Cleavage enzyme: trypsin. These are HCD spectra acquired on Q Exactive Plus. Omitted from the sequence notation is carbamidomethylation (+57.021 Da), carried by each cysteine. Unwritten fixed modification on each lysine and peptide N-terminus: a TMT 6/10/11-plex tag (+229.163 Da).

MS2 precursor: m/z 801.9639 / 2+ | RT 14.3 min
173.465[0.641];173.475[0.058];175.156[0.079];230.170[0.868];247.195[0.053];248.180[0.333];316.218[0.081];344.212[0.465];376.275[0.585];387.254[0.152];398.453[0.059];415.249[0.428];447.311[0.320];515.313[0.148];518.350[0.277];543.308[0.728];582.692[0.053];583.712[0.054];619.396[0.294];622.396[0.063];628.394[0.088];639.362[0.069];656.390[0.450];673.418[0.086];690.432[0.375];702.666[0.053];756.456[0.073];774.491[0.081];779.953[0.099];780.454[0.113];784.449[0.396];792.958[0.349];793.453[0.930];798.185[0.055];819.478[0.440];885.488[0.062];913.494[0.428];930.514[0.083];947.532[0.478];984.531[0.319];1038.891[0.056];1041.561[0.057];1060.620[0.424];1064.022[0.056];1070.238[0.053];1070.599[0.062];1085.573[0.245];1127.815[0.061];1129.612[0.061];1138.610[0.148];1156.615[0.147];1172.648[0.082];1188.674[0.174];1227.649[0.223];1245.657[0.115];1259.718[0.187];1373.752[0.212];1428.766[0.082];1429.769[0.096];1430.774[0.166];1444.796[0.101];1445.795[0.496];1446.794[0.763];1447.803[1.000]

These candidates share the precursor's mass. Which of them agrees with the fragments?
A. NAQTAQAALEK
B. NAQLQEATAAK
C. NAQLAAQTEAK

Answer: B
Looking at matched b and y ions, we get 8 for A, 20 for B and 12 for C.

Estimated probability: 0.99
Assignments:
793.45,prec-NH3++
230.17,cleaved tag
543.31,b(3)+
376.28,y(1)+
947.53,y(7)+
344.21,b(1)+
656.39,b(4)+
819.48,y(6)+
913.49,b(6)+
415.25,b(2)+
1060.62,y(8)+
784.45,b(5)+
690.43,y(5)+
792.96,prec-H2O++
447.31,y(2)+
984.53,b(7)+
619.40,y(4)+
518.35,y(3)+
1085.57,b(8)+
1227.65,b(10)+
1259.72,y(10)+
1188.67,y(9)+
387.25,a(2)+
1138.61,b(9)-H2O+
515.31,a(3)+
1156.62,b(9)+
628.39,a(4)+
930.51,y(7)-NH3+
316.22,a(1)+
756.46,a(5)+
639.36,b(4)-NH3+